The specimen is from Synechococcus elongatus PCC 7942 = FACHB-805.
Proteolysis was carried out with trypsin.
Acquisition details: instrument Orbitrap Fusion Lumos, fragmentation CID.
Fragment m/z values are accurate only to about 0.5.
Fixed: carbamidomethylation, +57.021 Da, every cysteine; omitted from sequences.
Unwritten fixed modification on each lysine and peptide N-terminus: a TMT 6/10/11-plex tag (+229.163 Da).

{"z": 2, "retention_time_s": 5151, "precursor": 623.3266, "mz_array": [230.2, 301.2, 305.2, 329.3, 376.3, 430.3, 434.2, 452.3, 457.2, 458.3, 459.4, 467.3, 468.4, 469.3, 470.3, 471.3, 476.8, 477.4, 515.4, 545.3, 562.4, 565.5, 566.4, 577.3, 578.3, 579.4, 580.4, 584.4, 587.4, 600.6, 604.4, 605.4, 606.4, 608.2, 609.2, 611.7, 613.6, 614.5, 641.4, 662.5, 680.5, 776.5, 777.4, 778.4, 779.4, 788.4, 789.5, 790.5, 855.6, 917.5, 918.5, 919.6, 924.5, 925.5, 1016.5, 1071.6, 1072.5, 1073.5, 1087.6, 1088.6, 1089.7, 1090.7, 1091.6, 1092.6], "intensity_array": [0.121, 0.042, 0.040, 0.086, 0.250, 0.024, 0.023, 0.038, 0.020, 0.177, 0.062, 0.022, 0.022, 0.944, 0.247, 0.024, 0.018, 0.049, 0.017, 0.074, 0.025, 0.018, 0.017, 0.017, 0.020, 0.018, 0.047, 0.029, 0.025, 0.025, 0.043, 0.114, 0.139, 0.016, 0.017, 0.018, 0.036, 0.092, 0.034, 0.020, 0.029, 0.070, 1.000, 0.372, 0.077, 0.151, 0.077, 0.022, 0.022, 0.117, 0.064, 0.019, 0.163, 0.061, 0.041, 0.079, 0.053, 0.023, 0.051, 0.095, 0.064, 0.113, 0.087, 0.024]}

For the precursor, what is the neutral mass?
Applying (m/z − 1.00728) × 2 yields 1244.639 Da.

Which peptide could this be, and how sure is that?
VEFGDFFR 99%

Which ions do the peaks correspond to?
469.3 = y3, 584.4 = y4, 641.4 = y5, 788.4 = y6, 917.5 = y7, 329.3 = b1, 458.3 = b2, 605.4 = b3, 662.5 = b4, 777.4 = b5, 924.5 = b6, 1071.6 = b7, 305.2 = y2-NH3, 452.3 = y3-NH3, 587.4 = b3-H2O, 301.2 = a1, 430.3 = a2, 614.5 = precursor-H2O++, 470.3 = y3 iso1, 778.4 = b5 iso1, 789.5 = y6 iso1, 918.5 = y7 iso1, 925.5 = b6 iso1, 1072.5 = b7 iso1

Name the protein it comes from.
Glycerophosphoryl diester phosphodiesterase membrane domain-containing protein (Synpcc7942_0383, Q31RA4), residues 102 to 109; the same sequence is also encoded elsewhere (other genes: 1).